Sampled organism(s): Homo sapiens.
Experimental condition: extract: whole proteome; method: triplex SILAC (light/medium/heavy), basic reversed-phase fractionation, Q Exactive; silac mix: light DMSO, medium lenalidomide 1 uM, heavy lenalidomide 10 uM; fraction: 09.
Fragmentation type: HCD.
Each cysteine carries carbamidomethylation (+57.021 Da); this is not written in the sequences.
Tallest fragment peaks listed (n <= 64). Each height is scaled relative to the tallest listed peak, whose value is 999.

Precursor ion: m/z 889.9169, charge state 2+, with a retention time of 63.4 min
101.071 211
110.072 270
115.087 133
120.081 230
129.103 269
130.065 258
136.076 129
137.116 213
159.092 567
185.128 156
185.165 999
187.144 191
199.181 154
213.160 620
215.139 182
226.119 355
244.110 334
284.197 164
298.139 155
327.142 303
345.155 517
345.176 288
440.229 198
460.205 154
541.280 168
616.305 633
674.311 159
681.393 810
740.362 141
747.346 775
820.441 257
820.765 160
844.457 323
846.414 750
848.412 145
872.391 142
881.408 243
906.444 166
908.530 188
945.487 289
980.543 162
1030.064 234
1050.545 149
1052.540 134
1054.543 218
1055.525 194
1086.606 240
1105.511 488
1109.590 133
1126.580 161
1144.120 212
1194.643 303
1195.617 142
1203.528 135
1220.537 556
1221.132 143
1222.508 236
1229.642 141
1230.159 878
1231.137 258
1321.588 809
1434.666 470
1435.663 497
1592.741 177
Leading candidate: WGTLTDCVVMRDPQT
Estimated confidence: near certain, 99%
Modifications: only the fixed ones
Theoretical neutral mass: 1777.8127 Da
Mass error: +3.7 ppm
Taxon: Homo sapiens
Fragment matches: 345.176 y3+ | 460.205 y4+ | 616.305 y5+ | 747.346 y6+ | 846.414 y7+ | 945.487 y8+ | 1105.511 y9+ | 1220.537 y10+ | 1321.588 y11+ | 1592.741 y14+ | 244.110 b2+ | 345.155 b3+ | 674.311 b6+ | 1434.666 b12+ | 1203.528 y10-NH3+ | 327.142 b3-H2O+ | 440.229 b4-H2O+ | 541.280 b5-H2O+ | 881.408 precursor-NH3++ | 187.144 TL-CO internal | 215.139 TL internal | 226.119 PQ internal | 101.071 imm Q | 159.092 imm W | 1435.663 b12+ iso1